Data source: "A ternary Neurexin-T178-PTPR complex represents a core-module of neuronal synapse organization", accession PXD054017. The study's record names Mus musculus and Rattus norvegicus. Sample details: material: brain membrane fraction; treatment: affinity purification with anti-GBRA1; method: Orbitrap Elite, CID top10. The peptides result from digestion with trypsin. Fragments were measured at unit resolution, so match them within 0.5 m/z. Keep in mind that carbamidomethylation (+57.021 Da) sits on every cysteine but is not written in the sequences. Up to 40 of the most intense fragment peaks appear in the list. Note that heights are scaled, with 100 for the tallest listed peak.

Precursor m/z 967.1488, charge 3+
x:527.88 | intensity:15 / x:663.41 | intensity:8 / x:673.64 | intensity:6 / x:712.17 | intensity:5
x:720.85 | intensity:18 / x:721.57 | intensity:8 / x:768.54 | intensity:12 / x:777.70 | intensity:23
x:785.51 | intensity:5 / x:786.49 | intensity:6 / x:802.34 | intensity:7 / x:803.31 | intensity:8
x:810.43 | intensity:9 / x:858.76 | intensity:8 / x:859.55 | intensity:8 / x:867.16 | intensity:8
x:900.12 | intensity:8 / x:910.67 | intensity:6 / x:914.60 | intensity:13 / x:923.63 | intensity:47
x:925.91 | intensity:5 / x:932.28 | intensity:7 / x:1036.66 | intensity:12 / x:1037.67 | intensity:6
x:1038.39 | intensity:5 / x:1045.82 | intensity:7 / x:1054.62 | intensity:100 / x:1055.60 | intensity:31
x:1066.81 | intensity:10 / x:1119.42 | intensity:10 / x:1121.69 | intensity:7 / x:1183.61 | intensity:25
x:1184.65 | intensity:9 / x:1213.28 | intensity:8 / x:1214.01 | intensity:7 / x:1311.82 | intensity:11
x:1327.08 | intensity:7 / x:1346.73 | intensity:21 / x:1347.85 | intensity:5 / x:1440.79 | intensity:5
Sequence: GQEVLLQGSDKGVEIYEPFFTQGETK
Confidence: 0.90
Next best: nothing close
Elemental formula: C130H199N31O44
Theoretical neutral mass: 2898.4287 Da
Mass error: -1.4 ppm
Cleavages seen: 9 of 25
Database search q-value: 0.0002
Neutral mass: 2898.425 Da
Peak identities: 1054.62 is y9+ | 923.63 is b17++ | 1055.60 is y9+ M+1 | 1183.61 is y10+ | 777.70 is b15++ | 1346.73 is y11+ | 720.85 is b14++ | 527.88 is y9++ | 914.60 is b17-H2O++ | 1036.66 is b19-H2O++ or y9-H2O+ | 768.54 is b7+ | 1311.82 is b13+ | 1119.42 is b20++ | 1066.81 is y19++ | 810.43 is y7+ | 1184.65 is y10+ M+1 | 663.41 is y6+ | 1121.69 is y20-H2O++ | 1045.82 is b19++ | 1038.39 is y18++ | 1440.79 is b14+ | 1347.85 is y11+ M+1